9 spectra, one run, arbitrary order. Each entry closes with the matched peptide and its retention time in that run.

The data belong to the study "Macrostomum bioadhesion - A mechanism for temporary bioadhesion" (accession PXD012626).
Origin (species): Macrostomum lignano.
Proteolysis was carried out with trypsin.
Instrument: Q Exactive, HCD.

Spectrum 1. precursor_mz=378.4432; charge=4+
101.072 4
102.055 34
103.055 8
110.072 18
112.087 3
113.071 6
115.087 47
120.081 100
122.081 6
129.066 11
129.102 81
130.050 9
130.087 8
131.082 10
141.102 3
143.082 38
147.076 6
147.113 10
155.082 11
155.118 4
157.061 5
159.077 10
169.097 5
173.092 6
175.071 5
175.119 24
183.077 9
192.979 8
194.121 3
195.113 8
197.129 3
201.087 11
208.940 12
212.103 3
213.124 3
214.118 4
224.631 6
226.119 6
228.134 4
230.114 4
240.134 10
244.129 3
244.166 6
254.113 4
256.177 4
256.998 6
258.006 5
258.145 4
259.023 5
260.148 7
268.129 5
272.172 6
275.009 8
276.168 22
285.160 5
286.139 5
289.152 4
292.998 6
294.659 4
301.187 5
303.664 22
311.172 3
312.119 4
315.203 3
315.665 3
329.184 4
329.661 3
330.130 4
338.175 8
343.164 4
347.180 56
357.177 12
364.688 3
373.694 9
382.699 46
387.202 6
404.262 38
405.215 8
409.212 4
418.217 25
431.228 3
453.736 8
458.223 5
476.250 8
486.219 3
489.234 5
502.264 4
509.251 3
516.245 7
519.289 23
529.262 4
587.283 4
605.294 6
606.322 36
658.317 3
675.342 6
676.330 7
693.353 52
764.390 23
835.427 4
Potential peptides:
#1 FKEAEAAASSDKTR (very high, 99%)
Labelled peaks: {"175.119": "y1 +R", "404.262": "y3 +KT", "519.289": "y4 +D", "260.148": "y4²⁺", "606.322": "y5 +S", "303.664": "y5²⁺", "693.353": "y6 +S", "347.180": "y6²⁺", "764.390": "y7 +A", "382.699": "y7²⁺", "835.427": "y8 +A", "418.217": "y8²⁺", "453.736": "y9²⁺ +A", "276.168": "b2 +FK", "405.215": "b3 +E", "476.250": "b4 +A", "605.294": "b5 +E", "676.330": "b6 +A", "194.121": "y3-NH3²⁺", "502.264": "y4-NH3", "294.659": "y5-H2O²⁺", "675.342": "y6-H2O", "338.175": "y6-H2O²⁺", "373.694": "y7-H2O²⁺", "409.212": "y8-H2O²⁺", "509.251": "y10-H2O²⁺", "387.202": "b3-H2O", "230.114": "b4-NH3²⁺", "587.283": "b5-H2O", "658.317": "b6-H2O", "329.661": "b6-H2O²⁺", "115.087": "int(AA-CO)", "131.082": "int(AS-CO)", "143.082": "int(AA)", "147.076": "int(SS-CO)", "157.061": "int(SS-H2O)", "159.077": "int(AS)", "173.092": "int(EA-CO)", "175.071": "int(SS)", "183.077": "int(EA-H2O)", "201.087": "int(EA)", "214.118": "int(AAA)", "240.134": "int(KE-H2O)", "244.129": "int(DK)", "258.145": "int(KE)", "311.172": "int(KEA-H2O)", "312.119": "int(EAE-H2O)", "329.184": "int(KEA)", "330.130": "int(EAE)", "343.164": "int(AEAA)", "458.223": "int(KEAE)", "102.055": "Imm-E", "112.087": "Imm-R-NH3", "120.081": "Imm-F"}
tR = 16.6 min

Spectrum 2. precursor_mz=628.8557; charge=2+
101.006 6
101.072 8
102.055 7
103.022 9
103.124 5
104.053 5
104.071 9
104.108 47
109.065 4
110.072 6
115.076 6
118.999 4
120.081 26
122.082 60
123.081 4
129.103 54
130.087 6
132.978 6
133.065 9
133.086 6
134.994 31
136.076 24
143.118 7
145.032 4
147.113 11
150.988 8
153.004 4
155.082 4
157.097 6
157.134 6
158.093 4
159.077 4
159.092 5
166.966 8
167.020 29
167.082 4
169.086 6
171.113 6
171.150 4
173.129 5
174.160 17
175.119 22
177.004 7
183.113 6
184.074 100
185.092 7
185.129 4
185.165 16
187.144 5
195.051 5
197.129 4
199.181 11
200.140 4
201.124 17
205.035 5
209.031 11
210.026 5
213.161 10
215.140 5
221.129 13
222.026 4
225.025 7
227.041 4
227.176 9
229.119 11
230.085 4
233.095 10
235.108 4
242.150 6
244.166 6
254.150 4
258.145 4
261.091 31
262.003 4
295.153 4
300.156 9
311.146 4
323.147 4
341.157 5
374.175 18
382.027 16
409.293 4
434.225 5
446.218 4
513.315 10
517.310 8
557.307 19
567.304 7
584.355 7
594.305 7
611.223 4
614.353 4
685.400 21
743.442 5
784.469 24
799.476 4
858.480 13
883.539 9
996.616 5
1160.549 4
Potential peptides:
#1 MELVVTAPIAGR (very high, 99%)
Labelled peaks: {"175.119": "y1 +R", "513.315": "y5", "584.355": "y6 +A", "685.400": "y7 +T", "784.469": "y8 +V", "883.539": "y9 +V", "996.616": "y10 +L", "261.091": "b2 +ME", "374.175": "b3 +L", "158.093": "y1-NH3", "233.095": "a2", "102.055": "Imm-E", "104.053": "Imm-M"}
tR = 43.6 min

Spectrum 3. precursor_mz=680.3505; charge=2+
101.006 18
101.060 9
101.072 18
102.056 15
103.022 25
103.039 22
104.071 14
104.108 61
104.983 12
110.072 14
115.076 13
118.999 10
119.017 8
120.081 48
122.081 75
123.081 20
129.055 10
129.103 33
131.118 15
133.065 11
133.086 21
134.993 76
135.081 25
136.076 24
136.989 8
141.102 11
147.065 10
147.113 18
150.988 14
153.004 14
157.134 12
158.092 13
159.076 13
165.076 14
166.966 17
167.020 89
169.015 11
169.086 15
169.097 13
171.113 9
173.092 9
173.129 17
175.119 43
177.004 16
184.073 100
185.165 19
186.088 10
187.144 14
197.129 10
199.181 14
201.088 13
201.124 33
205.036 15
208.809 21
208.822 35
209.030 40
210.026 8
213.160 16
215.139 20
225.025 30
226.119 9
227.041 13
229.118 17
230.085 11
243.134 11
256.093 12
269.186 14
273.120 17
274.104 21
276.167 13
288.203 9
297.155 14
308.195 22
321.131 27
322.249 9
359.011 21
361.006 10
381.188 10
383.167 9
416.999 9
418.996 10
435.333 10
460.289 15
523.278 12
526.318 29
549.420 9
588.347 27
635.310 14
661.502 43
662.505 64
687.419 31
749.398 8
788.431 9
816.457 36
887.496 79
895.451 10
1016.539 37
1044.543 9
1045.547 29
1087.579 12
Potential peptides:
#1 ASNAEAEVQALTR (very high, 99%)
Labelled peaks: {"175.119": "y1 +R", "276.167": "y2 +T", "460.289": "y4 +AL", "588.347": "y5 +Q", "687.419": "y6 +V", "816.457": "y7 +E", "887.496": "y8 +A", "1016.539": "y9 +E", "1087.579": "y10 +A", "159.076": "b2 +AS", "273.120": "b3 +N", "158.092": "y1-NH3", "256.093": "b3-NH3", "101.072": "Imm-Q", "102.056": "Imm-E"}
tR = 48.8 min

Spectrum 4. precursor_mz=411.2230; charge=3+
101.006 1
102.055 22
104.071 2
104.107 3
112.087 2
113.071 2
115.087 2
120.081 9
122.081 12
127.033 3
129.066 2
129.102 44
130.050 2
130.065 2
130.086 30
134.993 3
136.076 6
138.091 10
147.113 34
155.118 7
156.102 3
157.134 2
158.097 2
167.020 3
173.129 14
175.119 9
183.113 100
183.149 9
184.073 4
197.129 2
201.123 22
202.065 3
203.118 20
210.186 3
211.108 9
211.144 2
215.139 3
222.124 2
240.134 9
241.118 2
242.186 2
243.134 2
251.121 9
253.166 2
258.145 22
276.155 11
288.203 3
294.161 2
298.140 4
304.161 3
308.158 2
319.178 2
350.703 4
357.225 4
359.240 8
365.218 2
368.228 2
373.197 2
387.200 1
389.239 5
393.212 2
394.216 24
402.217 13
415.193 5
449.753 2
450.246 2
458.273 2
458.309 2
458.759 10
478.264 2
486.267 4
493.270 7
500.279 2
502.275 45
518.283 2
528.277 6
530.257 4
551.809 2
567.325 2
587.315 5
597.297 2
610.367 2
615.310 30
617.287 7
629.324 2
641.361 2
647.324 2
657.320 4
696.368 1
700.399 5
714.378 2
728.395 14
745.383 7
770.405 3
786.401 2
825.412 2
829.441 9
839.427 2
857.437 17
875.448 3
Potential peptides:
#1 EVSLREEIEK (very high, 99%)
Labelled peaks: {"147.113": "y1 +K", "276.155": "y2 +E", "389.239": "y3 +I", "518.283": "y4 +E", "647.324": "y5 +E", "402.217": "y6²⁺ +R", "458.759": "y7²⁺ +L", "502.275": "y8²⁺ +S", "551.809": "y9²⁺ +V", "714.378": "b6", "129.102": "y1-H2O", "130.086": "y1-NH3", "258.145": "y2-H2O", "786.401": "y6-NH3", "393.212": "y6-H2O²⁺", "449.753": "y7-H2O²⁺", "450.246": "y7-NH3²⁺", "493.270": "y8-H2O²⁺", "211.108": "b2-H2O", "298.140": "b3-H2O", "567.325": "b5-H2O", "696.368": "b6-H2O", "825.412": "b7-H2O", "102.055": "a1", "201.123": "a2", "357.225": "int(SLR)", "415.193": "int(REE)", "486.267": "int(SLRE)", "528.277": "int(LREE)", "112.087": "Imm-R-NH3"}
tR = 29.4 min

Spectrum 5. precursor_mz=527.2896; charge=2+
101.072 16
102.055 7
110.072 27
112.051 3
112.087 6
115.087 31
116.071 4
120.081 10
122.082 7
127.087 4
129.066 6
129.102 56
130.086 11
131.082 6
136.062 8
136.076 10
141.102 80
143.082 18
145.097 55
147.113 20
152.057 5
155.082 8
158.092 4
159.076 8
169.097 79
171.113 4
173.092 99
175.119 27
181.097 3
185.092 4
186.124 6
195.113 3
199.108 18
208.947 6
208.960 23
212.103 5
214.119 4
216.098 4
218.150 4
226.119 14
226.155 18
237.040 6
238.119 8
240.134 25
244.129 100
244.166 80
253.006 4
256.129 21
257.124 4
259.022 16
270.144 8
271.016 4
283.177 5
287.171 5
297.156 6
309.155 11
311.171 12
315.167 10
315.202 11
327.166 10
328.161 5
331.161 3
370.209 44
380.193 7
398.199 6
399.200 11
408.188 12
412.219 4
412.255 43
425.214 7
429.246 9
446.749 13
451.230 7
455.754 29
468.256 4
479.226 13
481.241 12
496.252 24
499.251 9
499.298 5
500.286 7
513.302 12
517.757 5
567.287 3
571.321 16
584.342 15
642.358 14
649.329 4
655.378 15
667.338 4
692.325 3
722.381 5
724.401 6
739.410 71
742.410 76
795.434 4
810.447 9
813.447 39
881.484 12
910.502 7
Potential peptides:
#1 TAAAPAAANAPK (very high, 99%)
Labelled peaks: {"147.113": "y1 +K", "244.166": "y2 +P", "315.202": "y3 +A", "429.246": "y4 +N", "500.286": "y5 +A", "571.321": "y6 +A", "642.358": "y7 +A", "739.410": "y8 +P", "370.209": "y8²⁺", "810.447": "y9 +A", "881.484": "y10 +A", "173.092": "b2 +TA", "244.129": "b3 +A", "315.167": "b4 +A", "412.219": "b5 +P", "129.102": "y1-H2O", "130.086": "y1-NH3", "226.155": "y2-H2O", "722.381": "y8-NH3", "468.256": "y11-NH3²⁺", "155.082": "b2-H2O", "226.119": "b3-H2O", "297.156": "b4-H2O", "145.097": "a2", "287.171": "a4", "214.119": "int(AAA)", "240.134": "int(AAP)", "257.124": "int(AAN)", "311.171": "int(AAAP)", "328.161": "int(AAAN)", "425.214": "int(PAAAN)", "496.252": "int(PAAANA)"}
tR = 17.7 min

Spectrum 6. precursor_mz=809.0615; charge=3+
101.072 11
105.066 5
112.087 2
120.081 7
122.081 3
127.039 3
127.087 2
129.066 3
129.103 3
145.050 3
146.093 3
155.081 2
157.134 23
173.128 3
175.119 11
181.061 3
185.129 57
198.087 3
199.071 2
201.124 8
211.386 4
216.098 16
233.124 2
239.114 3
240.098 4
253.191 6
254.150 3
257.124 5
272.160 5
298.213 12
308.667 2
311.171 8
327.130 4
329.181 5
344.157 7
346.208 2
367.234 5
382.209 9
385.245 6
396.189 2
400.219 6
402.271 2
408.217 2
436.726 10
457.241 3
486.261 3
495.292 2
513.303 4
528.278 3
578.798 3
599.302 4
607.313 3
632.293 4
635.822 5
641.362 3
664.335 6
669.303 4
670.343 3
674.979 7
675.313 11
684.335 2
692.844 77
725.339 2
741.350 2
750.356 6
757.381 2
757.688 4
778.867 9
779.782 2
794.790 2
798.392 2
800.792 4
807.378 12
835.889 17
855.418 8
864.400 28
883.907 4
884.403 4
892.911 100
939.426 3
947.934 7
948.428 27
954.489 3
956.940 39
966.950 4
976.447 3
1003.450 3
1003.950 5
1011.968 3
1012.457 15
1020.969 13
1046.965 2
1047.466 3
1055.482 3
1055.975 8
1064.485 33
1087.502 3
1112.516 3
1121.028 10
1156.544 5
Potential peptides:
#1 IALSQQGGGGGDGGGGGGAVGGAAGGGNRR (very high, 99%)
Labelled peaks: {"175.119": "y1 +R", "308.667": "y6²⁺", "408.217": "y9²⁺ +GAA", "436.726": "y10²⁺ +G", "486.261": "y11²⁺ +V", "578.798": "y14²⁺ +GGA", "607.313": "y15²⁺ +G", "635.822": "y16²⁺ +G", "664.335": "y17²⁺ +G", "692.844": "y18²⁺ +G", "750.356": "y19²⁺ +D", "778.867": "y20²⁺ +G", "807.378": "y21²⁺ +G", "835.889": "y22²⁺ +G", "864.400": "y23²⁺ +G", "892.911": "y24²⁺ +G", "956.940": "y25²⁺ +Q", "1020.969": "y26²⁺ +Q", "1064.485": "y27²⁺ +S", "1121.028": "y28²⁺ +L", "1156.544": "y29²⁺ +A", "185.129": "b2 +IA", "298.213": "b3 +L", "385.245": "b4 +S", "513.303": "b5 +Q", "641.362": "b6 +Q", "599.302": "y6-NH3", "670.343": "y7-NH3", "798.392": "y9-NH3", "855.418": "y10-NH3", "954.489": "y11-NH3", "684.335": "y18-NH3²⁺", "741.350": "y19-H2O²⁺", "883.907": "y24-H2O²⁺", "884.403": "y24-NH3²⁺", "947.934": "y25-H2O²⁺", "948.428": "y25-NH3²⁺", "1011.968": "y26-H2O²⁺", "1012.457": "y26-NH3²⁺", "1055.482": "y27-H2O²⁺", "1055.975": "y27-NH3²⁺", "1112.516": "y28-NH3²⁺", "367.234": "b4-H2O", "495.292": "b5-H2O", "157.134": "a2", "129.066": "int(GA)", "173.128": "int(LS-CO)", "198.087": "int(SQ-H2O)", "201.124": "int(LS)", "216.098": "int(SQ)", "254.150": "int(ALS-H2O)", "257.124": "int(QQ)", "272.160": "int(ALS)", "311.171": "int(LSQ-H2O)", "329.181": "int(LSQ)", "344.157": "int(SQQ)", "400.219": "int(ALSQ)", "457.241": "int(LSQQ)", "101.072": "Imm-Q", "112.087": "Imm-R-NH3"}
tR = 23.8 min

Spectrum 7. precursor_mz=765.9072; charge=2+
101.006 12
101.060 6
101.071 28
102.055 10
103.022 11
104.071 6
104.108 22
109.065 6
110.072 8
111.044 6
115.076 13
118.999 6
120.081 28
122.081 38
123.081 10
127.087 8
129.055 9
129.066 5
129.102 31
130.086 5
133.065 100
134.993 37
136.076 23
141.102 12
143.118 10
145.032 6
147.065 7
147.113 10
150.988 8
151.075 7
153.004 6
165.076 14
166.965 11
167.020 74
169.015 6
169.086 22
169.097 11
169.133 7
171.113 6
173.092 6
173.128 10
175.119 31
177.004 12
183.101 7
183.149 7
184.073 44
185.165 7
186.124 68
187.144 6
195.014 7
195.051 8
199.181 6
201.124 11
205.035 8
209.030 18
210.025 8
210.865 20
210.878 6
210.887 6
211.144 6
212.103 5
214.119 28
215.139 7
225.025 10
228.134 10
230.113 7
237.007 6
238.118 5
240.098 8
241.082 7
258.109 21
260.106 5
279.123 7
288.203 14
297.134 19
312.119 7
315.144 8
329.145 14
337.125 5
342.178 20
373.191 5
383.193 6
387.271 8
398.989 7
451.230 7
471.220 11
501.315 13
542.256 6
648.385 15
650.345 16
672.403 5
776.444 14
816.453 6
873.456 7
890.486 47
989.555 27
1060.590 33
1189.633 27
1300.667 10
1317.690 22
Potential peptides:
#1 NVQEAVNQFNVLR (very high, 99%)
Labelled peaks: {"175.119": "y1 +R", "288.203": "y2 +L", "387.271": "y3 +V", "501.315": "y4 +N", "648.385": "y5 +F", "776.444": "y6 +Q", "890.486": "y7 +N", "989.555": "y8 +V", "1060.590": "y9 +A", "1189.633": "y10 +E", "1317.690": "y11 +Q", "214.119": "b2 +NV", "342.178": "b3 +Q", "471.220": "b4 +E", "542.256": "b5 +A", "873.456": "y7-NH3", "1300.667": "y11-NH3", "650.345": "y11-H2O²⁺", "186.124": "a2", "329.145": "int(QEA)", "101.071": "Imm-Q", "102.055": "Imm-E", "120.081": "Imm-F"}
tR = 45.4 min

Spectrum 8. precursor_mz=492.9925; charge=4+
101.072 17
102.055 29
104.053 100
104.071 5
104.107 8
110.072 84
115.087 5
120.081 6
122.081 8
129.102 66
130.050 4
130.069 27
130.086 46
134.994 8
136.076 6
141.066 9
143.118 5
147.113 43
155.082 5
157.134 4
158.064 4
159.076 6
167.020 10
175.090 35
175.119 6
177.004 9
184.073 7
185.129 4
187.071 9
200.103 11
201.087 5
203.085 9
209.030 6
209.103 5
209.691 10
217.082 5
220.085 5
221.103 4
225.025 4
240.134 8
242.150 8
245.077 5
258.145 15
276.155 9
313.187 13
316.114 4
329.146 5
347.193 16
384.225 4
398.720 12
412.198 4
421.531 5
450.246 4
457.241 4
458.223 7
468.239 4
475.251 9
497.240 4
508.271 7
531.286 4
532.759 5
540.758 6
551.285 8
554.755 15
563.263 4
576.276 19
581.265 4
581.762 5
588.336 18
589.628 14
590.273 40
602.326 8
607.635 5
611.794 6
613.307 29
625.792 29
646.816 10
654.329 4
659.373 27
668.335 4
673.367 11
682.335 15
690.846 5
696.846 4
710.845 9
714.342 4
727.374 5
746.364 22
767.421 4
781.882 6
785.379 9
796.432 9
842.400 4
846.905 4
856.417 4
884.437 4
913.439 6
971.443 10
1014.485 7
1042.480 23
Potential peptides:
#1 MADELRAEQEHALQAEK (very high, 99%)
Labelled peaks: {"147.113": "y1 +K", "276.155": "y2 +E", "347.193": "y3 +A", "475.251": "y4 +Q", "588.336": "y5 +L", "659.373": "y6 +A", "796.432": "y7 +H", "398.720": "y7²⁺", "508.271": "y13³⁺", "551.285": "y14³⁺ +E", "589.628": "y15³⁺ +D", "613.307": "y16³⁺ +A", "203.085": "b2 +MA", "129.102": "y1-H2O", "130.086": "y1-NH3", "258.145": "y2-H2O", "130.069": "y2-NH3²⁺", "457.241": "y4-H2O", "458.223": "y4-NH3", "696.846": "y12-NH3²⁺", "175.090": "a2", "157.134": "int(AL-CO)", "159.076": "int(AD-CO)", "185.129": "int(AL)", "187.071": "int(AD)", "200.103": "int(QA)", "201.087": "int(AE)", "209.103": "int(HA)", "217.082": "int(DE-CO)", "242.150": "int(LQ)", "245.077": "int(DE)", "313.187": "int(ALQ)", "316.114": "int(ADE)", "329.146": "int(AEQ)", "384.225": "int(ALQA)", "450.246": "int(HALQ)", "101.072": "Imm-Q", "102.055": "Imm-E", "104.053": "Imm-M", "110.072": "Imm-H"}
tR = 29.9 min

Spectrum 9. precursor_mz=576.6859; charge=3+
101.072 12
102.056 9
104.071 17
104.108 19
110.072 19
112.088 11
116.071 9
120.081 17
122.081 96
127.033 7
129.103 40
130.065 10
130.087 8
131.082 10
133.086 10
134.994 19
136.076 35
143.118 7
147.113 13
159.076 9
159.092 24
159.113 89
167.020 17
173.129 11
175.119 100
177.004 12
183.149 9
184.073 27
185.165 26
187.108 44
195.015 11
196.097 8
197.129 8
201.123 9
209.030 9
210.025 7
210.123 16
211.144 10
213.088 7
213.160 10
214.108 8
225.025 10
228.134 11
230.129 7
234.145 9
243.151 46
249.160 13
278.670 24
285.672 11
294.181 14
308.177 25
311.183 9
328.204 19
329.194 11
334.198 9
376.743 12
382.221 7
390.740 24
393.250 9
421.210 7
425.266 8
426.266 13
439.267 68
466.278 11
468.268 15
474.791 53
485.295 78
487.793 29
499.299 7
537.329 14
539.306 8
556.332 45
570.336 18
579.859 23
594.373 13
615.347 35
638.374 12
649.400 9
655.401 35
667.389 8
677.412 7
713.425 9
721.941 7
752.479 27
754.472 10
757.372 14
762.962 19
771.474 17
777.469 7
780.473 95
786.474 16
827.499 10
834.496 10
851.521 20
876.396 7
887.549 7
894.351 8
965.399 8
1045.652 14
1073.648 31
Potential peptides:
#1 SVVQRPLPPVVAPGRR (very high, 99%)
Labelled peaks: {"175.119": "y1 +R", "485.295": "y4 +PGR", "243.151": "y4²⁺", "556.332": "y5 +A", "278.670": "y5²⁺", "655.401": "y6 +V", "328.204": "y6²⁺", "754.472": "y7 +V", "851.521": "y8 +P", "426.266": "y8²⁺", "474.791": "y9²⁺ +P", "579.859": "y11²⁺ +PL", "721.941": "y13²⁺ +QR", "771.474": "y14²⁺ +V", "187.108": "b2 +SV", "570.336": "b5 +VQR", "285.672": "b5²⁺", "667.389": "b6 +P", "334.198": "b6²⁺", "780.473": "b7 +L", "390.740": "b7²⁺", "439.267": "b8²⁺ +P", "487.793": "b9²⁺ +P", "1073.648": "b10 +V", "537.329": "b10²⁺", "777.469": "b15²⁺", "468.268": "y4-NH3", "539.306": "y5-NH3", "638.374": "y6-NH3", "834.496": "y8-NH3", "466.278": "y9-NH3²⁺", "649.400": "y12-NH3²⁺", "713.425": "y13-NH3²⁺", "762.962": "y14-NH3²⁺", "159.113": "a2", "752.479": "a7", "1045.652": "a10", "183.149": "int(PL-CO)", "197.129": "int(PV)", "211.144": "int(PL)", "228.134": "int(VQ)", "294.181": "int(PPV)", "311.183": "int(PGR)", "382.221": "int(QRP)", "393.250": "int(PPVV)", "101.072": "Imm-Q", "112.088": "Imm-R-NH3"}
tR = 28.9 min